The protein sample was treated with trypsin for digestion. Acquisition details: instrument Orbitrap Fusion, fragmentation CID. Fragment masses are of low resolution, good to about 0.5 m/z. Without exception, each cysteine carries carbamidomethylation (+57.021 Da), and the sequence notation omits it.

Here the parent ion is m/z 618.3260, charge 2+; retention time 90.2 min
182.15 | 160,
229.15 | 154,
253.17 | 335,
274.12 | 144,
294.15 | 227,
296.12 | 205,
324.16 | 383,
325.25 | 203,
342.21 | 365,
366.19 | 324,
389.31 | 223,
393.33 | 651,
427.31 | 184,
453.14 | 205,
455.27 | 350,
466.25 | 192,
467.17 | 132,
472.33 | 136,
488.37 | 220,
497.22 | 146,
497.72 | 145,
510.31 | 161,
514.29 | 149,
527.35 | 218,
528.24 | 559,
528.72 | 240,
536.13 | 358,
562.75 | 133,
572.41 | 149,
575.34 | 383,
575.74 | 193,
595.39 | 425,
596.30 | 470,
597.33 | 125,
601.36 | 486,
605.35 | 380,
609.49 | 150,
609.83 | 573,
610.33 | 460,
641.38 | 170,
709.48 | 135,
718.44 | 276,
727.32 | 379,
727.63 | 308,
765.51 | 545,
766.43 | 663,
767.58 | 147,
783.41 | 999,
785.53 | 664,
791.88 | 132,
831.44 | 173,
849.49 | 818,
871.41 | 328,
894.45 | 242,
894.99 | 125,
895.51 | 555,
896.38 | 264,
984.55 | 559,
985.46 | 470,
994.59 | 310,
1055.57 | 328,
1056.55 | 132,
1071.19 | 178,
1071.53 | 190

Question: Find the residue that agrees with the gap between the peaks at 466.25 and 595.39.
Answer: Peak-to-peak difference 129.14; matches glutamate (E), residue mass 129.04.

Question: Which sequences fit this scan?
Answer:
1. ELVEGLETAFK, 0.99

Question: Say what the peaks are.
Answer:
  294.15 y2
  324.16 b3-H2O
  342.21 b3
  466.25 y4
  497.22 y9^2+
  510.31 b5-H2O
  528.24 b5
  595.39 y5
  609.49 parent-H2O^2+
  641.38 b6
  765.51 y7
  871.41 b8
  894.45 y8
  1071.53 b10-H2O

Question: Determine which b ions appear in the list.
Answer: b3, b5, b6 and b8.

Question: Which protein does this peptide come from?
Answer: Alpha,alpha-trehalose-phosphate synthase (UDP-forming) (AB1Y20_012486, A0AB34IKU1), residues 776 to 786.

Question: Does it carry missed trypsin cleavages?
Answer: There are none.

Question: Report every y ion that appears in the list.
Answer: y2, y4, y5, y7, y8 and y9.